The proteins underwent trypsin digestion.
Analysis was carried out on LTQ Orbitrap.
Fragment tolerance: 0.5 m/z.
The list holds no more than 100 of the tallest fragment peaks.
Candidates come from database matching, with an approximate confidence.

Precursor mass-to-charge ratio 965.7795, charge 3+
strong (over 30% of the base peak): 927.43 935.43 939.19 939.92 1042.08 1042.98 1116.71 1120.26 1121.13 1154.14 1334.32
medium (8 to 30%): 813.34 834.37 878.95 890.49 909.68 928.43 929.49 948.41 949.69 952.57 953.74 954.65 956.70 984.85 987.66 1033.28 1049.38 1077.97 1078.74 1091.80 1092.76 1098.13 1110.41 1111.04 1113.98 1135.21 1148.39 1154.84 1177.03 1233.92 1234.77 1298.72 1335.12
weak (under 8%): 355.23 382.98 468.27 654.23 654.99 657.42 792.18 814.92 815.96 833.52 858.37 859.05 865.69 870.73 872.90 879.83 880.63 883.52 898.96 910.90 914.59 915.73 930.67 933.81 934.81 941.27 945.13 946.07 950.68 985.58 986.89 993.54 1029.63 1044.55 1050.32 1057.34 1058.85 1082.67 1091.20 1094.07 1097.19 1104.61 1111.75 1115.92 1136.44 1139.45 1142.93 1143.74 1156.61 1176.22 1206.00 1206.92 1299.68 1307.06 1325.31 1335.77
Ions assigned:
b8 or y8-NH3 813.34
y16(2+) 878.95
y9 927.43
y9 isotope 928.43
b16(2+) 935.43
a9 948.41
b17(2+) 984.85
y18(2+) 1042.08
y19(2+) 1091.80
y20-H2O(2+) 1111.04
y20(2+) 1120.26
b10 1139.45
y21(2+) 1177.03
y22(2+) 1233.92
y23(2+) 1298.72
y24(2+) 1334.32
Ranking: {"VEAEDLGVYYC[+71.0371]FQGSHVPYTFGGGTK": "85%"}
Monoisotopic mass: 2894.3221 Da
Intensity explained: 30%
Bonds covered: 10 of 25
Observed mass: 2894.317 Da
Order taken from the database: V1-E2, C11-H16, P18-K26